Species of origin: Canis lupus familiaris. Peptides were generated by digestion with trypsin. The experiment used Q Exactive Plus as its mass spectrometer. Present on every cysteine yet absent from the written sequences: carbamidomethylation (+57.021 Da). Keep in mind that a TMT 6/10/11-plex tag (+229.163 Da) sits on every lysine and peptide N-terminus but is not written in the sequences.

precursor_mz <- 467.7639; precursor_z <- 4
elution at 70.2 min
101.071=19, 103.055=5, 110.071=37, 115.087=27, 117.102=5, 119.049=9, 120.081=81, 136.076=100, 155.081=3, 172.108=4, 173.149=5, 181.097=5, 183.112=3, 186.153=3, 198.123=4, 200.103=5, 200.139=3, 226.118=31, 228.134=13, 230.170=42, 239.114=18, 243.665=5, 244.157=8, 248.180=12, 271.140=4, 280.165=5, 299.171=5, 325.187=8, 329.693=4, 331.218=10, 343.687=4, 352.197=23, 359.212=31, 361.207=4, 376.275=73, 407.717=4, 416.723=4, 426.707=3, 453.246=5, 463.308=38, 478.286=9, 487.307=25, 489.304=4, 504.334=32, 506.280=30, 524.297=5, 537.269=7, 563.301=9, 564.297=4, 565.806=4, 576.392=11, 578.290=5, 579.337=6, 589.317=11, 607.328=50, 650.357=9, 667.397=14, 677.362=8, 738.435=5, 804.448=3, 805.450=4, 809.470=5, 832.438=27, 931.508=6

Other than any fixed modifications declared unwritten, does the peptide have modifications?
Nope.

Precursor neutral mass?
The m/z less the proton mass (1.00728), all multiplied by 4, is 1867.026 Da.

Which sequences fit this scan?
EFTPQVQAAYQK - 99%

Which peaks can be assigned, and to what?
101.071 = Q immonium, 120.081 = F immonium, 136.076 = Y immonium, 172.108 = internal QA-CO, 198.123 = internal PQ-CO, 200.103 = internal QA, 200.139 = internal QV-CO, 226.118 = internal PQ, 228.134 = internal QV, 230.170 = tag ion, 244.157 = y2-NH3++, 271.140 = internal QAA, 299.171 = internal VQA, 325.187 = internal PQV, 331.218 = a1+, 359.212 = b1+, 361.207 = y4-NH3++, 376.275 = y1+, 453.246 = internal PQVQ, 478.286 = a2+, 487.307 = y2-NH3+, 504.334 = y2+, 506.280 = b2+, 579.337 = a3+, 589.317 = b3-H2O+, 607.328 = b3+, 667.397 = y3+, 738.435 = y4+, 804.448 = a5+, 809.470 = y5+, 832.438 = b5+, 931.508 = b6+

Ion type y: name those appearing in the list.
y1, y2, y3, y4 and y5.

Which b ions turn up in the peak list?
b1, b2, b3, b5 and b6.

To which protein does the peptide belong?
Hemoglobin subunit beta (HBB, P60524), residues 121 to 132 (not unique: other genes encoding it, 1).

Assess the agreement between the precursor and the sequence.
theoretical_mz=467.7634; error=+1.0 ppm.